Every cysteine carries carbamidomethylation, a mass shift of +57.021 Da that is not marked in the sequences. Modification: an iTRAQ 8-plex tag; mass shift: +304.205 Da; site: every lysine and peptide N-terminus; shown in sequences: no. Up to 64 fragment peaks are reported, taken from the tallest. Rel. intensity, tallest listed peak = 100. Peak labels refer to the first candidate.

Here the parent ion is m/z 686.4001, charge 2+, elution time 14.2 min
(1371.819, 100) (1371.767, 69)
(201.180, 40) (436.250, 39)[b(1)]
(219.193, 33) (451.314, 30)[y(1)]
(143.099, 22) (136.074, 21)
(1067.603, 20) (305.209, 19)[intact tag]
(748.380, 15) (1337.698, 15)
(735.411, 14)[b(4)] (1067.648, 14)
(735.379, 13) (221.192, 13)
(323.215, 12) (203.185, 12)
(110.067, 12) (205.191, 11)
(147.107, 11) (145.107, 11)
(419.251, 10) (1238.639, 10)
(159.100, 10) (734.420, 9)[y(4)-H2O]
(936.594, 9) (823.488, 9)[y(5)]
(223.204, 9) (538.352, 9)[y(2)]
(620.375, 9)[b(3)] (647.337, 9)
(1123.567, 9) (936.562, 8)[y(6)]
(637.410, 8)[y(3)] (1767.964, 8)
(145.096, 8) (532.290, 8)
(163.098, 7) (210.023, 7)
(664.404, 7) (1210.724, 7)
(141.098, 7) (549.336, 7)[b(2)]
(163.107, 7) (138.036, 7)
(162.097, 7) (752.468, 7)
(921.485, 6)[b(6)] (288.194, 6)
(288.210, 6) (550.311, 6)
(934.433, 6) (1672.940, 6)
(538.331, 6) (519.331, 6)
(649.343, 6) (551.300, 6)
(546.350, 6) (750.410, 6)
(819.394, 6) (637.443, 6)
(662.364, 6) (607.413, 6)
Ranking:
  MIADVSK (prob. 99%)
PTMs: only the fixed ones; Chemical formula: C46[13C]14H106N14[15N]2O17S; Precursor mass error: -14.3 ppm; Observed mass: 1370.786 Da; Order not fixed by the main ion series: none

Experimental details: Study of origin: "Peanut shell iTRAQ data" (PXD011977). The sample comes from Arachis hypogaea. The proteins had been digested by trypsin. The measurements were made on TripleTOF 5600.